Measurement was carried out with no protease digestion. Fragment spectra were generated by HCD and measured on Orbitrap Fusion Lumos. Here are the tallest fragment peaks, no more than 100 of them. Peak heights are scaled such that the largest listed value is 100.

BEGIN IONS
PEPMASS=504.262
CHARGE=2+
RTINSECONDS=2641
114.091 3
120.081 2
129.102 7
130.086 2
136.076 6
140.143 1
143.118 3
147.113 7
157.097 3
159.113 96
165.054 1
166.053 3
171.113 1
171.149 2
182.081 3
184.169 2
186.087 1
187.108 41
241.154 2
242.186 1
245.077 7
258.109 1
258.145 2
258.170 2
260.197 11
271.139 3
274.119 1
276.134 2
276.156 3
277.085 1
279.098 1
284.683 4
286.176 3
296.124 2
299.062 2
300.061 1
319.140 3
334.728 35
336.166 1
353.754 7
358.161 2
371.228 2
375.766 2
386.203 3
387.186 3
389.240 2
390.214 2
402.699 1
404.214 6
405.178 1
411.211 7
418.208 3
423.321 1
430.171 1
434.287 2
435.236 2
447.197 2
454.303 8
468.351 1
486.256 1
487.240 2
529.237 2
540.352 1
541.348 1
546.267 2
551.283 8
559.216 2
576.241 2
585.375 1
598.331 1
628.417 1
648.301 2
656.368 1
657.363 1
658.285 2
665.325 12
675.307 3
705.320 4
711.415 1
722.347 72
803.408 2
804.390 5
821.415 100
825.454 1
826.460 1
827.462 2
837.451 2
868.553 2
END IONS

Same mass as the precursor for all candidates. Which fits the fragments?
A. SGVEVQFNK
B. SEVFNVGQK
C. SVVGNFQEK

C = SVVGNFQEK. Count the b and y ions that match: 1 for A, 1 for B and 10 for C.

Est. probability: 99%
Identified fragments: 120.081 imm F, 129.102 y1-H2O, 130.086 y1-NH3, 147.113 y1, 157.097 int VG, 159.113 a2, 187.108 b2, 258.109 int QE, 258.145 y2-H2O, 271.139 int VGN, 276.134 int FQ, 276.156 y2, 286.176 b3, 319.140 int GNF, 386.203 y3-H2O, 387.186 y3-NH3, 402.699 y7-NH3(2+), 404.214 y3, 405.178 int FQE, 411.211 y7(2+), 418.208 int VGNF, 447.197 int GNFQ, 551.283 y4, 648.301 y5-NH3, 665.325 y5, 705.320 y6-NH3, 722.347 y6, 803.408 y7-H2O, 804.390 y7-NH3, 821.415 y7